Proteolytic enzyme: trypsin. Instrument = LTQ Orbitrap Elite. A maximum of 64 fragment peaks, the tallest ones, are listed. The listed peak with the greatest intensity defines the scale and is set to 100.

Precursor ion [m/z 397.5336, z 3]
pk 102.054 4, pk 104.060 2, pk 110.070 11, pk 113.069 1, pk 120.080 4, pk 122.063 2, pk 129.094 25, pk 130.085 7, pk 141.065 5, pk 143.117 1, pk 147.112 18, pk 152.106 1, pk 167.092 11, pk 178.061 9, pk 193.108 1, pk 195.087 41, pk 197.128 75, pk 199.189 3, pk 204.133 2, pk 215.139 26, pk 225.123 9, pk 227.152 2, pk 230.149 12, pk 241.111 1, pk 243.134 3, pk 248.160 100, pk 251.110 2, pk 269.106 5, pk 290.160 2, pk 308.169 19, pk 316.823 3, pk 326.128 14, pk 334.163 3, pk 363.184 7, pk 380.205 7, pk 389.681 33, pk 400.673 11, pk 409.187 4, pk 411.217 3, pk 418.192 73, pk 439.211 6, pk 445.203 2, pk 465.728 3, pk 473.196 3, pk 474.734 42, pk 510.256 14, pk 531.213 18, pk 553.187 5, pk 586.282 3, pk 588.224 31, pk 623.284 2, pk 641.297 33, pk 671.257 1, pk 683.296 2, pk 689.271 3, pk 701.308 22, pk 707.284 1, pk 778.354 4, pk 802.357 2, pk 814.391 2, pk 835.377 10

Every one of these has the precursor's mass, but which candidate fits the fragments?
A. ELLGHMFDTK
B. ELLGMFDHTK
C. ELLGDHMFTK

It is A, ELLGHMFDTK.

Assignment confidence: confident
Annotation: {"102.05": "a1", "110.07": "imm H", "120.08": "imm F", "130.09": "y1-NH3", "147.11": "y1", "167.09": "internal GH-CO", "195.09": "internal GH", "215.14": "a2", "225.12": "b2-H2O", "230.15": "y2-H2O", "241.11": "internal HM-CO", "243.13": "b2", "248.16": "y2", "269.11": "internal HM", "316.82": "y8 3+", "326.13": "internal GHM", "363.18": "y3", "389.68": "y6 2+", "409.19": "y7-H2O 2+", "418.19": "y7 2+", "439.21": "internal LGHM", "465.73": "y8-H2O 2+", "473.20": "internal GHMF", "474.73": "y8 2+", "510.26": "y4", "623.28": "y5-H2O", "641.30": "y5", "778.35": "y6", "835.38": "y7"}